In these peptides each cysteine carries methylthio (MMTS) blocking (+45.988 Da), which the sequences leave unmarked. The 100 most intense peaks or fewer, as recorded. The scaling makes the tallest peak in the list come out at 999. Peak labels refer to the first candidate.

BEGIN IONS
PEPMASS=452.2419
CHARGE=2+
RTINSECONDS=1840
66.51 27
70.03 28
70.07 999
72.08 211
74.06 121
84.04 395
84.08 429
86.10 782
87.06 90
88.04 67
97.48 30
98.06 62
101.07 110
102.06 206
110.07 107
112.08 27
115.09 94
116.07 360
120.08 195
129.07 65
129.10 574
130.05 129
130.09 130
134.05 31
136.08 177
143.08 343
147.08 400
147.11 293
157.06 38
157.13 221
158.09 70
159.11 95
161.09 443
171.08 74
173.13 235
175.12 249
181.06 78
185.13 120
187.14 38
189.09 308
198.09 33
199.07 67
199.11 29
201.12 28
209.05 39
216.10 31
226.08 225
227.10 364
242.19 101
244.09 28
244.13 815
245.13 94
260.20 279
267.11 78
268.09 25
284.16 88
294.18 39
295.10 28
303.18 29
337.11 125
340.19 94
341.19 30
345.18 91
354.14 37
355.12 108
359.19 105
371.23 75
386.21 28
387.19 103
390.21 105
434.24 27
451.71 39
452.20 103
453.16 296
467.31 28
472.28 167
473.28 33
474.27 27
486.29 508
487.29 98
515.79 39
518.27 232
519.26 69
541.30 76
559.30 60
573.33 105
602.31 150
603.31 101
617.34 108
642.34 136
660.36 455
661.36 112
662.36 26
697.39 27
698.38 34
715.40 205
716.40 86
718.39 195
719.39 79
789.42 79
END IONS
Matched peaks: y1 at 147.08, y2 at 244.13, y3 at 345.18, y5 at 602.31, y6 at 715.40, b2 at 189.09, b5 at 559.30, b6 at 660.36, y1-H2O at 129.07, y1-NH3 at 130.05, y2-NH3 at 227.10, y6-H2O at 697.39, b2-H2O at 171.08, b3-H2O at 284.16, b5-H2O at 541.30, b6-H2O at 642.34, a2 at 161.09, int(KET) at 359.19, int(LKE) at 371.23, int(TLKE) at 472.28, imm P at 70.07, imm T at 74.06, imm E-H2O at 84.04, imm K-NH3 at 84.08, imm L/I at 86.10, imm Q at 101.07, imm E at 102.06, y2 M+1 at 245.13, int(TLKE) M+1 at 473.28, y5 M+1 at 603.31, b6 M+1 at 661.36, y6 M+1 at 716.40
Ranking:
1. STLKETPQ: 0.99
Mods: none | Chemical formula: C38H66N10O15 | Theoretical neutral mass: 902.4709 Da | Mass error: -1.8 ppm | Backbone bonds with an ion: 5 of 7 | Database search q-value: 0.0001 | Protein's organism: Saccharomyces cerevisiae

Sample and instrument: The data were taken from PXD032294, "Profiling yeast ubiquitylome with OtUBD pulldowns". Sample organism: Saccharomyces cerevisiae. Experimental condition: material: whole cell lysate, affinity pulldown eluate; medium: YPD; time: mid-exponential phase. Proteins were proteolysed with trypsin. The instrument was Q Exactive.